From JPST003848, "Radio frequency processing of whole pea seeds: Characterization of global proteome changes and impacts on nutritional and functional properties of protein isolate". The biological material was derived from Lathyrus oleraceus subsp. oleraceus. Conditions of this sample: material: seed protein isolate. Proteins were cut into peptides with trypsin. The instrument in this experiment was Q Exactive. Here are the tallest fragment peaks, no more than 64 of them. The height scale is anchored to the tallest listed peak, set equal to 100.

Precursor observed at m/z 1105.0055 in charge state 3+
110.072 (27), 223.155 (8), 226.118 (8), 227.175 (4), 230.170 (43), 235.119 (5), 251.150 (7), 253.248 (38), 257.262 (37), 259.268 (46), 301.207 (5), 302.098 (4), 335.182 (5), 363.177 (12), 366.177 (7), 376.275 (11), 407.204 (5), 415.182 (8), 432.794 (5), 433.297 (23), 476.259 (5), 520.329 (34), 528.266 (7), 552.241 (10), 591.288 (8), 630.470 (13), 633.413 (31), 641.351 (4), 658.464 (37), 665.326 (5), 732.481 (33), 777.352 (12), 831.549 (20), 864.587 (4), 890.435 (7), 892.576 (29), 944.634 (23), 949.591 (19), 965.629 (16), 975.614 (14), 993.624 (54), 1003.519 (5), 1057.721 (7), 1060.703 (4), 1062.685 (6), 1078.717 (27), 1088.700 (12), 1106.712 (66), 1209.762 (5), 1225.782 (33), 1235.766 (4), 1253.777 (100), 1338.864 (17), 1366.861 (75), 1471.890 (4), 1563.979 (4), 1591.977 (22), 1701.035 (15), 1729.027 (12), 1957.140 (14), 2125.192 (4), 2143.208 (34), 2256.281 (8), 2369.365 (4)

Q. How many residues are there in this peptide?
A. It contains 24 residues.

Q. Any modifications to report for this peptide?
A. Yes, the peptide is modified: a TMT 6/10/11-plex tag on the N-terminus, a TMT 6/10/11-plex tag on K2 and a TMT 6/10/11-plex tag on K24.

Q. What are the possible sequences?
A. [TMT6plex]-AK[TMT6plex]PHTIFLPQHIDADLILVVLSGK[TMT6plex]
Chance of being right: 0.99

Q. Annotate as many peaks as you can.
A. 110.072 -> H immonium, 223.155 -> int. HI-CO, 226.118 -> int. PQ, 227.175 -> int. LI, 230.170 -> tag ion, 235.119 -> int. PH, 251.150 -> int. HI, 301.207 -> b1, 302.098 -> int. DAD, 363.177 -> int. PQH, 366.177 -> int. HID, 376.275 -> y1, 415.182 -> int. IDAD, 433.297 -> y2, 476.259 -> int. LPQH, 520.329 -> y3, 591.288 -> int. PQHID, 630.470 -> a2, 633.413 -> y4, 658.464 -> b2, 732.481 -> y5, 831.549 -> y6, 864.587 -> a4, 892.576 -> b4, 944.634 -> y7, 965.629 -> a5, 975.614 -> b5-H2O, 993.624 -> b5, 1057.721 -> y8, 1078.717 -> a6, 1088.700 -> b6-H2O, 1106.712 -> b6, 1225.782 -> a7, 1235.766 -> b7-H2O, 1253.777 -> b7, 1338.864 -> y11-H2O, 1366.861 -> b8, 1471.890 -> y12, 1563.979 -> a10, 1591.977 -> b10, 1701.035 -> a11, 1729.027 -> b11, 1957.140 -> b13, 2125.192 -> b15-H2O, 2143.208 -> b15, 2256.281 -> b16, 2369.365 -> b17

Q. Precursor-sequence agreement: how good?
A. Theoretical m/z 1105.0053; mass error +0.1 ppm.

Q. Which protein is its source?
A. Convicilin (CVCB, P13919, Pisum sativum), residues 247 to 270 (shared; other genes: 1).

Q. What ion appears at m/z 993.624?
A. For m/z 993.624, the assignment is b5: the first 5 residues (AKPHT), charge 1+.